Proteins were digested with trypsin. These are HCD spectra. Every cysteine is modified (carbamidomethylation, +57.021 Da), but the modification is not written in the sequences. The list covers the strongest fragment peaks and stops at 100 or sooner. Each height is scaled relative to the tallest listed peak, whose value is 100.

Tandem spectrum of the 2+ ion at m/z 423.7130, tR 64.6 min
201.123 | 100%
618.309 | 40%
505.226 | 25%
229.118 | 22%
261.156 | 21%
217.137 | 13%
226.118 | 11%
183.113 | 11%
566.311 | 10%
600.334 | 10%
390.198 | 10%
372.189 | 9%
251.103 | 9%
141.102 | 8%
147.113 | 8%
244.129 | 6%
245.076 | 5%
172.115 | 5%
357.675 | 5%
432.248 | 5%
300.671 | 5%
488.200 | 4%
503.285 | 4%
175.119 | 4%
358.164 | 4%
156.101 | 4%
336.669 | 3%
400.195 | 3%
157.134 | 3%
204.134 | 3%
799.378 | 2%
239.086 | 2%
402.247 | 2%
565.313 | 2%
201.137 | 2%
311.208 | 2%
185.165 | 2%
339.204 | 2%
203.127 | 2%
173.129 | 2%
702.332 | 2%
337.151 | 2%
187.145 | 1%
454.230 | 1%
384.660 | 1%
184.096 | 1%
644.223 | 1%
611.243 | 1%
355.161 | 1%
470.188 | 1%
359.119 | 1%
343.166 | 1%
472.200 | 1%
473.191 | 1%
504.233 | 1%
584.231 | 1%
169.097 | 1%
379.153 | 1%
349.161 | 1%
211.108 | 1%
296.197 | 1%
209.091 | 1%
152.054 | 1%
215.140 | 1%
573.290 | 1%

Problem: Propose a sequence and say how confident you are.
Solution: DLLDENK (prob. 98%)

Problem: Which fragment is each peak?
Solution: 147.113 = y1; 261.156 = y2; 390.198 = y3; 505.226 = y4; 618.309 = y5; 229.118 = b2; 244.129 = y2-17; 372.189 = y3-18; 488.200 = y4-17; 211.108 = b2-18; 201.123 = a2; 245.076 = internal-DE; 359.119 = internal-DEN; 472.200 = internal-LDEN

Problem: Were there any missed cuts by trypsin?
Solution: Count: 0.

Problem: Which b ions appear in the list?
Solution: b2.